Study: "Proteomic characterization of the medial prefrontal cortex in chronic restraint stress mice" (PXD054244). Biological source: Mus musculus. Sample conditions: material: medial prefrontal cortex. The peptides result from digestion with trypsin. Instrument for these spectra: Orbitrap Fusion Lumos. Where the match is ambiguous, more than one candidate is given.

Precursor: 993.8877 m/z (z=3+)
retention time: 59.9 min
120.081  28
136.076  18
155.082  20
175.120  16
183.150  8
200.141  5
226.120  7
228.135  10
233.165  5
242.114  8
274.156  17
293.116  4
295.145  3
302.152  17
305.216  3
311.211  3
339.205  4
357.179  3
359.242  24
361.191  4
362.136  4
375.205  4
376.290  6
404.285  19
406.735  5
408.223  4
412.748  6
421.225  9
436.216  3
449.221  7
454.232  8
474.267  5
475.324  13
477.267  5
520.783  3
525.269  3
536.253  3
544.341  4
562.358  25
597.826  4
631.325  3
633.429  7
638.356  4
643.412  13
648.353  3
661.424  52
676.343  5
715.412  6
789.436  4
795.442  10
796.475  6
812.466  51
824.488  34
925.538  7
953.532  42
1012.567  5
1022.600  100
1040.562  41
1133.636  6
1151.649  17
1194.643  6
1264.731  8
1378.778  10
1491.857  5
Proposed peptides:
1. [TMTpro]-VASVYESPGFFLNLEPIPGALDALR, 0.90
Mods: a TMTpro tag on the N-terminus | Formula: C133[13C]7H216N30[15N]2O39 | Calculated monoisotopic mass: 2978.6078 Da | Mass error: +11.2 ppm | Share of listed intensity explained: 87% | Cleavages seen: 18 of 24 | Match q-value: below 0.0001 | Source protein: 5'(3')-deoxyribonucleotidase, cytosolic type (Nt5c, Q9JM14) | Position in protein: 63-87 | Neutral mass: 2978.641 Da | Order not shown by the fragments: P8-G9, P16-I17, G19-L21, A23-L24
Interpreted peaks: 120.081 imm F, 136.076 imm Y, 155.082 internal PG, 175.120 y1, 200.141 internal LN-CO, 226.120 internal PGA, 228.135 internal LN, 242.114 internal SPG, 293.116 internal YE, 295.145 internal FF, 302.152 internal PGF, 305.216 cleaved tag, 339.205 internal IPGA, 357.179 internal NLE, 359.242 y3, 375.205 internal FLN, 376.290 a1, 404.285 b1, 406.735 y8(2+), 449.221 internal PGFF, 454.232 internal NLEP, 474.267 y4, 475.324 b2, 525.269 internal PGALDA, 544.341 b3-H2O, 562.358 b3, 633.429 a4, 643.412 b4-H2O, 661.424 b4, 715.412 y7, 795.442 y8-NH3, 812.466 y8, 824.488 b5, 925.538 a6, 953.532 b6, 1012.567 a7, 1022.600 y10, 1040.562 b7, 1133.636 y11-H2O, 1151.649 y11, 1194.643 b9, 1264.731 y12, 1378.778 y13, 1491.857 y14